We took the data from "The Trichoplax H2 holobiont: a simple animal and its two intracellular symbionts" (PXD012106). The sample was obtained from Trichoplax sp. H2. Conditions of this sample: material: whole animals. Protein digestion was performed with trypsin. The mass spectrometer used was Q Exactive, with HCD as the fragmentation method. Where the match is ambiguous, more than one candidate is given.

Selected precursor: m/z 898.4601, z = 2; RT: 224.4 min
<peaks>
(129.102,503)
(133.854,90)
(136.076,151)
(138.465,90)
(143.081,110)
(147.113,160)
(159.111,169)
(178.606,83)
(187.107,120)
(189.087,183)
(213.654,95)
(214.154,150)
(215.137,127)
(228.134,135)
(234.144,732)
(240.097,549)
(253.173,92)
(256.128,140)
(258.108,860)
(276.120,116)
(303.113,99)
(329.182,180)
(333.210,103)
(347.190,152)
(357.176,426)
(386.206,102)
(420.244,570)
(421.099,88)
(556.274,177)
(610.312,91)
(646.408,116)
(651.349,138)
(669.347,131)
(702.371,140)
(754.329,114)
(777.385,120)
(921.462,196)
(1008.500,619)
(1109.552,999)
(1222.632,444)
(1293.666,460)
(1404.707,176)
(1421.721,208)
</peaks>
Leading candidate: TSSVQALTSC[+57.0215]DLLSVSK
Reliability: 99%
Mods: carbamidomethylation on C10; Elemental formula: C74H130N20O29S; Intensity explained: 75%; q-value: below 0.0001; Protein match: Cyclic nucleotide-binding domain-containing protein (TRIADDRAFT_55492, B3RV15); Residues: 404-420; Neutral mass: 1794.906 Da
Peaks accounted for:
  1109.552 y10
  258.108 b3-H2O
  234.144 y2
  1008.500 y9
  420.244 y4
  129.102 y1-H2O
  1293.666 y12
  1222.632 y11
  357.176 b4-H2O
  1421.721 y13
  921.462 y8
  189.087 b2
  556.274 b6-H2O
  1404.707 y13-NH3
  159.111 internal-SV-CO
  147.113 y1
  702.371 y13-H2O^2
  228.134 internal-VQ
  669.347 b7-H2O
  215.137 internal-LT
  187.107 internal-SV
  276.120 b3
  646.408 y6
  333.210 y3